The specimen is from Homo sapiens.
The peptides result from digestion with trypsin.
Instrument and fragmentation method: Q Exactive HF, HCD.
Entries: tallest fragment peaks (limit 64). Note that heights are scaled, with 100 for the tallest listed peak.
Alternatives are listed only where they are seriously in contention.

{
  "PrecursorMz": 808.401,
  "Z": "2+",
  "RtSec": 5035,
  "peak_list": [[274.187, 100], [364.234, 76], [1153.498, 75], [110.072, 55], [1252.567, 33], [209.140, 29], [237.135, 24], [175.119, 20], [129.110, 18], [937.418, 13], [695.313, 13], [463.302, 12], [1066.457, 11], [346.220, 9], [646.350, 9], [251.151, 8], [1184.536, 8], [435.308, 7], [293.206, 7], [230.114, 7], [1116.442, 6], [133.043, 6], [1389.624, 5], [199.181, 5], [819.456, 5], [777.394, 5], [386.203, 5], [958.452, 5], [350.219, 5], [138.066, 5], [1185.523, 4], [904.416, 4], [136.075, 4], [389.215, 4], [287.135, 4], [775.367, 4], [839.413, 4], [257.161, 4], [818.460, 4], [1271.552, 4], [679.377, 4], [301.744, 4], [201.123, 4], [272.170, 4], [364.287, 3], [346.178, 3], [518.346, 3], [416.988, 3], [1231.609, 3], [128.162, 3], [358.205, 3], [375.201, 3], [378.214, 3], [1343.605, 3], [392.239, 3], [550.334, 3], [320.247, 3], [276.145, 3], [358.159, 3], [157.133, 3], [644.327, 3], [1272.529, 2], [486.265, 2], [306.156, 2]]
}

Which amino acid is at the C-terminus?
It is arginine (R).

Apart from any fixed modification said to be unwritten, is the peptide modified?
Yes, it bears carbamidomethylation on C7.

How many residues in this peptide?
The peptide has 14 residues.

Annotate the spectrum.
175.119 (y1), 274.187 (y2), 389.215 (y3), 646.350 (y6), 777.394 (y7), 937.418 (y8), 1066.457 (y9), 1153.498 (y10), 1252.567 (y11), 1389.624 (y12), 695.313 (y12 2+), 364.234 (b3), 463.302 (b4), 550.334 (b5), 679.377 (b6), 839.413 (b7), 257.161 (y2-NH3), 346.220 (b3-H2O), 199.181 (a2), 435.308 (a4), 201.123 (TV internal), 209.140 (HV-CO internal), 237.135 (HV internal), 251.151 (LH internal), 350.219 (LHV internal), 110.072 (imm(H)), 133.043 (imm(C(cam)))

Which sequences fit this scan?
LLHVSEC[Carbamidomethyl]MGTVDVR (near certain, 99%)

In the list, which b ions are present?
b3, b4, b5, b6 and b7.

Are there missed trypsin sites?
None were missed.

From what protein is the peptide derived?
Sodium/calcium exchanger 2 (SLC8A2, Q9UPR5), residues 531 to 544.